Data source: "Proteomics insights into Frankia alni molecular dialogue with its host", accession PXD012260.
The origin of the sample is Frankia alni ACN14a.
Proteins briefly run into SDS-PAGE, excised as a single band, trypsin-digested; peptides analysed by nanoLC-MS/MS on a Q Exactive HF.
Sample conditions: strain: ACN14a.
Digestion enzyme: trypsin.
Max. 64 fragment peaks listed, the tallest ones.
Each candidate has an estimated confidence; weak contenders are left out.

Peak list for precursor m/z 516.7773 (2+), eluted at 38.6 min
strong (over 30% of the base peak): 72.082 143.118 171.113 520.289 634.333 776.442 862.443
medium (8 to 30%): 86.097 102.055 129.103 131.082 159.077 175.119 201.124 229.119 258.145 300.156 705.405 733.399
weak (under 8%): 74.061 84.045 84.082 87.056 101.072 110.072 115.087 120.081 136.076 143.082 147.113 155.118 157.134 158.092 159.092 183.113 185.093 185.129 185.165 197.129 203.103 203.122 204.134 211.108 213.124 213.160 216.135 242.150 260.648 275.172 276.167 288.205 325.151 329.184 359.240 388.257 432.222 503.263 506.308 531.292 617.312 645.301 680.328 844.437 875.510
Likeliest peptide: AVEVNPFTR, 99%
Molecular formula: C46H73N13O14; Explained intensity: 63%; Cleavages seen: 6 of 8; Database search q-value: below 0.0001
Matched peaks: 72.082 imm. V, 74.061 imm. T, 84.045 imm. E-H2O, 87.056 imm. N, 102.055 imm. E, 120.081 imm. F, 143.118 a2, 158.092 y1-NH3, 171.113 b2, 175.119 y1, 201.124 int(VE-CO), 211.108 int(VE-H2O), 229.119 int(VE), 260.648 y4++, 276.167 y2, 300.156 b3, 503.263 y4-NH3, 520.289 y4, 634.333 y5, 733.399 y6, 844.437 y7-H2O, 862.443 y7
Likely also present: SAVAAQFALR (2+, m/z 517.29): 159.077 b2, 258.145 b3, 288.205 y2, 329.184 b4, 359.240 y3, 506.308 y4, 705.405 y6, 776.442 y7, 875.510 y8